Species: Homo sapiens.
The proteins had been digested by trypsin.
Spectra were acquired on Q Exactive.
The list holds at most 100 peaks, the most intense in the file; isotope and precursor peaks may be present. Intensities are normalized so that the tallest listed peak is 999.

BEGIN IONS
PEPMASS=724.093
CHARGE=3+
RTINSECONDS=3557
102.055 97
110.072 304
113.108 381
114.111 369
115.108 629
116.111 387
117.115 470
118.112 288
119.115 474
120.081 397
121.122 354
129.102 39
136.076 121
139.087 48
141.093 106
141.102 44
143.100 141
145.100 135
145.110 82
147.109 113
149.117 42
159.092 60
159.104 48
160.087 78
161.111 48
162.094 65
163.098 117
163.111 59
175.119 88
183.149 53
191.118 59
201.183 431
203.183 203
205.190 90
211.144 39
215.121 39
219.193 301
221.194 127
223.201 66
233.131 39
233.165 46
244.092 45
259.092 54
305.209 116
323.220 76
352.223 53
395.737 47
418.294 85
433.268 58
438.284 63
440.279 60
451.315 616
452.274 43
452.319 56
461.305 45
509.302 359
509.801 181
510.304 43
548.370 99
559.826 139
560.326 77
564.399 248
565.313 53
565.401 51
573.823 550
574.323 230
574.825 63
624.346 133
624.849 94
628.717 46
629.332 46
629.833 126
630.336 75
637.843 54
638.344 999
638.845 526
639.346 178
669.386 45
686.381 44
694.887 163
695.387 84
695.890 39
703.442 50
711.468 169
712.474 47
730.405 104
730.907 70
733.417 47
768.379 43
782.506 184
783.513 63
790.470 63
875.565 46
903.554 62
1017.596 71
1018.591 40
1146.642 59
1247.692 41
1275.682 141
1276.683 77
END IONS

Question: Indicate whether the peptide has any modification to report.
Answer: Yes, the peptide carries an iTRAQ 8-plex tag on the N-terminus and an iTRAQ 8-plex tag on K13.

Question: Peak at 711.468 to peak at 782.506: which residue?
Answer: Subtraction gives 71.038, which matches the residue mass of alanine (A) (71.037).

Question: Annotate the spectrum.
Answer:
mz,ion
451.315,y1 +K(itraq8)
564.399,y2 +L
711.468,y3 +F
782.506,y4 +A
703.442,b3 +(itraq8)-RIE
352.223,b3(2+)
790.470,b4 +S
395.737,b4(2+)
903.554,b5 +L
1017.596,b6 +N
509.302,b6(2+)
1146.642,b7 +E
573.823,b7(2+)
1275.682,b8 +E
638.344,b8(2+)
694.887,b9(2+) +I
730.405,b10(2+) +A
565.313,b7-17(2+)
629.332,b8-18(2+)
629.833,b8-17(2+)
1247.692,a8
244.092,int(NE)
259.092,int(EE)
102.055,immonium E
305.209,whole tag
113.108,tag reporter
114.111,tag reporter
115.108,tag reporter
116.111,tag reporter
117.115,tag reporter
118.112,tag reporter
119.115,tag reporter
121.122,tag reporter
452.319,y1 13C
509.801,b6(2+) 13C
510.304,b6(2+) 13C2
565.401,y2 13C
574.323,b7(2+) 13C
574.825,b7(2+) 13C2
630.336,b8-17(2+) 13C
638.845,b8(2+) 13C
639.346,b8(2+) 13C2
695.387,b9(2+) 13C
695.890,b9(2+) 13C2
712.474,y3 13C
730.907,b10(2+) 13C
783.513,y4 13C
1018.591,b6 13C
1276.683,b8 13C

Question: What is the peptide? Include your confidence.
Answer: (itraq8)-RIESLNEEIAFLK(itraq8) [99%]

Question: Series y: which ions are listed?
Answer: y1, y2, y3 and y4.